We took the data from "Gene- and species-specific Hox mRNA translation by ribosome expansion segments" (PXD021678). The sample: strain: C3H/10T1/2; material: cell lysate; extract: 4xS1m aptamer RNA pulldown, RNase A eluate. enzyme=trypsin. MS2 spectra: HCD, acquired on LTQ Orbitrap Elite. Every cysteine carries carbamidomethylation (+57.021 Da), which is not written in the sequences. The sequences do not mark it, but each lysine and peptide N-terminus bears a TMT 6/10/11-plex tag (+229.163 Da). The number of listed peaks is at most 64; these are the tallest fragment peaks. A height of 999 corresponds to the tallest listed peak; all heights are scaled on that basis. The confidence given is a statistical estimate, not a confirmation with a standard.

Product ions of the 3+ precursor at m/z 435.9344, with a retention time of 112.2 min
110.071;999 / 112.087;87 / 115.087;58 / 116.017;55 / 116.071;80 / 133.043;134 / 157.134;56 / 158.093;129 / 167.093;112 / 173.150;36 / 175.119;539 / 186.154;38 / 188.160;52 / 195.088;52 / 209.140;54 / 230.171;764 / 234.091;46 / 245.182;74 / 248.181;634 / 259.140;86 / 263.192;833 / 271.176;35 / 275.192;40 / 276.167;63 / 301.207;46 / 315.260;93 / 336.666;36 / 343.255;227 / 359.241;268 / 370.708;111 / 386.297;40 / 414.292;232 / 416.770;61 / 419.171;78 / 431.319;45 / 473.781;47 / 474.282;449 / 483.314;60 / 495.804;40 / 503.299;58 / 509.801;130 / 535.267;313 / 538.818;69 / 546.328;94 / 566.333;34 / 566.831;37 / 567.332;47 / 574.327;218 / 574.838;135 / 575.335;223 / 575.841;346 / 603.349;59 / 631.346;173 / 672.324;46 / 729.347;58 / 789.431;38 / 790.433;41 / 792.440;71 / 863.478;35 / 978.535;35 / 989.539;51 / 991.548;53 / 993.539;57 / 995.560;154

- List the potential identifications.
  ASSKDAIR
Confidence: highly likely

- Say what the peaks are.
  {"tag ion": 230.171, "y1": 175.119, "b5^2": 474.282, "y3": 359.241, "b6^2": 509.801, "y1-17": 158.093, "imm(R-17)": 112.087, "b4^2": 416.770, "y7^2": 503.299, "b1": 301.207, "y2-17": 271.176}
Another precursor seems to contribute: LACGHVCTR [z=3] - y2 276.167, b2 414.292, y4 535.267, b3 574.327, b4 631.346, y5 672.324, y6 729.347